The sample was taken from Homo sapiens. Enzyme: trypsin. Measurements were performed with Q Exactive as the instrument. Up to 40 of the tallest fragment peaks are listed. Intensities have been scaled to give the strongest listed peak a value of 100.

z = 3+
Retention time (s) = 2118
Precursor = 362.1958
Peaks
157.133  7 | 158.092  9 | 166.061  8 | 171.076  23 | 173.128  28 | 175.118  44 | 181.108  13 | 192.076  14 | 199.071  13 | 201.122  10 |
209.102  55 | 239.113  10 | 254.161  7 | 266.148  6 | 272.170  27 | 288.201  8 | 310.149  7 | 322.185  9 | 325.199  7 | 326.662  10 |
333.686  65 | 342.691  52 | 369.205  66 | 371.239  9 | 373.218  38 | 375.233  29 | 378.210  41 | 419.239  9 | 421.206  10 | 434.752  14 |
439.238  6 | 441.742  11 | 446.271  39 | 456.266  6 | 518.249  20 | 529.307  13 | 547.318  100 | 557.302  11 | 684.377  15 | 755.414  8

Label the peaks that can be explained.
y1 +R = 175.118, y2 +L = 288.201, y3 +S = 375.233, y4 +A = 446.271, y5 +T = 547.318, y6 +H = 684.377, y6^2+ = 342.691, y7 +A = 755.414, y7^2+ = 378.210, y8^2+ +L = 434.752, y1-NH3 = 158.092, y5-H2O = 529.307, y6-H2O^2+ = 333.686, y7-H2O^2+ = 369.205, b2-H2O = 199.071, int SL-CO = 173.128, int AH-CO = 181.108, int SL = 201.122, int AH = 209.102, int HT = 239.113, int AHT = 310.149, int LAH = 322.185

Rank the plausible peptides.
ESLAHTASLR
Reliability: very high

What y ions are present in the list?
y1, y2, y3, y4, y5, y6, y7 and y8.